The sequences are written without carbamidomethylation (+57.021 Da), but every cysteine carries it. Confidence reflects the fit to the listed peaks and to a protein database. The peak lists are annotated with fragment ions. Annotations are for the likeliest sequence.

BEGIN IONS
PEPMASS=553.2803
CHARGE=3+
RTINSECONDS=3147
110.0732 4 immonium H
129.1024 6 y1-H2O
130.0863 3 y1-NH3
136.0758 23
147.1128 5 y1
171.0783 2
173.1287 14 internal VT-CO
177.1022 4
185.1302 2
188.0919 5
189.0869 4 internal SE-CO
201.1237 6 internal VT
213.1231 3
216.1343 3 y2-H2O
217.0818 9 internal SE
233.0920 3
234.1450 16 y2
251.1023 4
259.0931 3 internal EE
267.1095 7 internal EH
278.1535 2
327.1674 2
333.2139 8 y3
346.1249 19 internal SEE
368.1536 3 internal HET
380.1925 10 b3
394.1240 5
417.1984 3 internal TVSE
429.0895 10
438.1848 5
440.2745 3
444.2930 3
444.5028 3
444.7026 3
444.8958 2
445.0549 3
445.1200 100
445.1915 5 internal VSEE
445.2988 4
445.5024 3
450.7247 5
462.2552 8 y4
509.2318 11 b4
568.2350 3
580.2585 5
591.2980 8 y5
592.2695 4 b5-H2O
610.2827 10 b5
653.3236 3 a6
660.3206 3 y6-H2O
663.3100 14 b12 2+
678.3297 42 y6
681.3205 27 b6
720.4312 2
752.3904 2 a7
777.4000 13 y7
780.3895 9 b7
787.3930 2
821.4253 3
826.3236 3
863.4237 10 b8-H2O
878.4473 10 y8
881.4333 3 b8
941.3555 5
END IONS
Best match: LEHETAVTVSEEVSK (prob. 99%)
PTMs: none
Error: -0.9 ppm
Explained intensity: 58%
Organism: Homo sapiens
Measured neutral mass: 1656.819 Da

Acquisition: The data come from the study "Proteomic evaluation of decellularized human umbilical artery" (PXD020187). The biological material was derived from Homo sapiens. Experimental condition: material: umbilical artery; treatment: native (not decellularized). Digestion was done with trypsin. Spectra from LTQ, fragmentation method HCD.